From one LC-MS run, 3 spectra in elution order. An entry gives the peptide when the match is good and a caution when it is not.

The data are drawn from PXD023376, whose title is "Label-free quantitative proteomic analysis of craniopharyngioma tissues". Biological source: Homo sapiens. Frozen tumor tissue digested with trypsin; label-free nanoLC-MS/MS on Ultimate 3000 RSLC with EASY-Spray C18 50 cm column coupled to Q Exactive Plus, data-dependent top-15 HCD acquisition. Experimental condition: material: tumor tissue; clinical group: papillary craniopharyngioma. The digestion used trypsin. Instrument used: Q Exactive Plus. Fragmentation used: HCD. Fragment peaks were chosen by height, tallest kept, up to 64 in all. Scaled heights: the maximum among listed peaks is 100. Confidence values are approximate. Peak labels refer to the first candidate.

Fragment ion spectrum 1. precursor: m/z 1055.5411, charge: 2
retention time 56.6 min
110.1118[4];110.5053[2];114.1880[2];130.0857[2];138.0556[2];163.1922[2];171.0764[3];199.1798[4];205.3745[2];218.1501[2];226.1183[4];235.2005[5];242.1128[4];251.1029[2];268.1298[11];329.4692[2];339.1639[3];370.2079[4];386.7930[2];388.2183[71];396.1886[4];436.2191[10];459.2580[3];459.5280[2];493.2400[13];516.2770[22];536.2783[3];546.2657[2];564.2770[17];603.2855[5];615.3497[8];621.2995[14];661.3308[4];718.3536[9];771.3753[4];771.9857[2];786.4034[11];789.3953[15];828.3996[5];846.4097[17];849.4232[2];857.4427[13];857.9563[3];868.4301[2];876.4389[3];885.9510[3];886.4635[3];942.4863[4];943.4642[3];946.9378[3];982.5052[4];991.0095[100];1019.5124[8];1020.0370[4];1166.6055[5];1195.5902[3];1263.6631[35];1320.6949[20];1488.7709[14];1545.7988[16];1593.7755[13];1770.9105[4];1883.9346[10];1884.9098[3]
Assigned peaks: none
Putative peptide: unidentified

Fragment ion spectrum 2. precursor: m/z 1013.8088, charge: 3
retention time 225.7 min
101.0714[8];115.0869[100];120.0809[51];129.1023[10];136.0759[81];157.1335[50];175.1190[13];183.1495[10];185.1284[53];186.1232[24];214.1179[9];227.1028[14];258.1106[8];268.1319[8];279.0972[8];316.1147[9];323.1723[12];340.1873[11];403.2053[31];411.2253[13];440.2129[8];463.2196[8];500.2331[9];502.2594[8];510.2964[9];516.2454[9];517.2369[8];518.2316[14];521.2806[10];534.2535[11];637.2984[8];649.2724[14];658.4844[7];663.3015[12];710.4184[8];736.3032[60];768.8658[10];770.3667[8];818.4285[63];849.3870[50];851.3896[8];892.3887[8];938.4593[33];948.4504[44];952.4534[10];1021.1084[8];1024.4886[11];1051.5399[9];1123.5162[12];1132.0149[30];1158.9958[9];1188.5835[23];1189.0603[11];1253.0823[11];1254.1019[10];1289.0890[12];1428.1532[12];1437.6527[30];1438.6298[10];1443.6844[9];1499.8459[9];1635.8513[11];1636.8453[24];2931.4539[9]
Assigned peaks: [(175.1190, "y1 +R"), (403.2053, "y3 +NN"), (518.2316, "y4 +D"), (649.2724, "y5 +M"), (736.3032, "y6 +S"), (849.3870, "y7 +L"), (948.4504, "y8 +V"), (1437.6527, "y13"), (1024.4886, "y18 2+"), (1132.0149, "y20 2+ +SQ"), (1188.5835, "y21 2+ +L"), (1253.0823, "y22 2+ +E"), (185.1284, "b2 +AL"), (463.2196, "b4 +YD"), (534.2535, "b5 +A"), (663.3015, "b6 +E"), (1123.5162, "y20-NH3 2+"), (516.2454, "b5-H2O"), (157.1335, "a2"), (279.0972, "YD internal"), (316.1147, "DAE internal"), (101.0714, "immonium Q"), (136.0759, "immonium Y")]
Putative peptide: ALYDAELSQMQTHISDTSVVLSMDNNR at M+1 (85%)
Mods: none | Cleavages seen: 14 of 26

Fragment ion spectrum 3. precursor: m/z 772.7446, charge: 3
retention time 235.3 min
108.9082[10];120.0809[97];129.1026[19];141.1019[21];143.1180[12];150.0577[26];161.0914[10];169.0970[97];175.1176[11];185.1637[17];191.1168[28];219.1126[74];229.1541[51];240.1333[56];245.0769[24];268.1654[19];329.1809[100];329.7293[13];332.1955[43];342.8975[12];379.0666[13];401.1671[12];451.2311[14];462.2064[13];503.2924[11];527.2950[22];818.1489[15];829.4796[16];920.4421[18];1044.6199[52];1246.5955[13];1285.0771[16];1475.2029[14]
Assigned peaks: [(175.1176, "y1 +R"), (829.4796, "y6"), (169.0970, "b2 +AP"), (240.1333, "b3 +A"), (527.2950, "y4-H2O"), (141.1019, "a2")]
Putative peptide: APAPASAPPGPSEELLRQLEQR at M+2 (40%)